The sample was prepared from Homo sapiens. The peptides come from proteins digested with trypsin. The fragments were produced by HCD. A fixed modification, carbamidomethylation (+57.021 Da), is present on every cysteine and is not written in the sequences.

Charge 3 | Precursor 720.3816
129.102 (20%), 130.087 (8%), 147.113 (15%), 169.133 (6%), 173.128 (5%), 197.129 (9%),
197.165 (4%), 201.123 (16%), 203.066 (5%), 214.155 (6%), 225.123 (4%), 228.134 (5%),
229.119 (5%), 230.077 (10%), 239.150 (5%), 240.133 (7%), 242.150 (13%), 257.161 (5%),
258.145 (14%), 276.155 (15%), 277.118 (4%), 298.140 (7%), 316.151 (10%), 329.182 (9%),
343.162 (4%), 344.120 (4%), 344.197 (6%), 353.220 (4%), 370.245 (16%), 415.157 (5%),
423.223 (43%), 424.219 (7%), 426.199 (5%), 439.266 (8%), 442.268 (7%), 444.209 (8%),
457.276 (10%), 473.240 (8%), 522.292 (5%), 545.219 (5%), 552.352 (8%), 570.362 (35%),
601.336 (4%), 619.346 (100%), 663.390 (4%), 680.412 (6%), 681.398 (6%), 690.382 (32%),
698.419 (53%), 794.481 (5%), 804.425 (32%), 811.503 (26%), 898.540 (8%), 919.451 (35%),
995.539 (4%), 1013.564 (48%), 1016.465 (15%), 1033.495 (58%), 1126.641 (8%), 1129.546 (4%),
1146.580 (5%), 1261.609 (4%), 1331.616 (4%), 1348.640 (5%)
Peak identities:
- 147.113: y(1) +K
- 276.155: y(2) +E
- 423.223: y(3) +F
- 522.292: y(4) +V
- 619.346: y(5) +P
- 690.382: y(6) +A
- 804.425: y(7) +N
- 919.451: y(8) +D
- 1033.495: y(9) +N
- 1146.580: y(10) +I
- 1261.609: y(11) +D
- 1348.640: y(12) +S
- 257.161: b(2) +KQ
- 370.245: b(3) +L
- 457.276: b(4) +S
- 570.362: b(5) +I
- 698.419: b(6) +Q
- 811.503: b(7) +I
- 898.540: b(8) +S
- 1013.564: b(9) +D
- 1126.641: b(10) +I
- 129.102: y(1)-H2O
- 130.087: y(1)-NH3
- 258.145: y(2)-H2O
- 601.336: y(5)-H2O
- 1016.465: y(9)-NH3
- 1129.546: y(10)-NH3
- 1331.616: y(12)-NH3
- 239.150: b(2)-H2O
- 240.133: b(2)-NH3
- 353.220: b(3)-NH3
- 439.266: b(4)-H2O
- 552.352: b(5)-H2O
- 680.412: b(6)-H2O
- 681.398: b(6)-NH3
- 794.481: b(7)-NH3
- 169.133: int PV-CO
- 173.128: int LS-CO
- 197.129: int PV
- 201.123: int LS
- 203.066: int SD
- 214.155: int QL-CO
- 228.134: int IN
- 229.119: int DI
- 230.077: int ND
- 242.150: int QL
- 277.118: int FE
- 298.140: int ISD-H2O
- 316.151: int ISD
- 329.182: int QLS
- 343.162: int DIN
- 344.120: int NDN
- 344.197: int PVF
- 415.157: int NDNA
- 442.268: int QLSI
- 444.209: int QISD
- 473.240: int PVFE
Shortlist:
- KQLSIQISDINDNAPVFEK [very strong, 99%]
Modified residues: none
Monoisotopic mass: 2158.1270 Da
Error: -1.9 ppm
Source protein: Protocadherin-12 (PCDH12, Q9NPG4)
Residues the ladder does not order: K1-Q2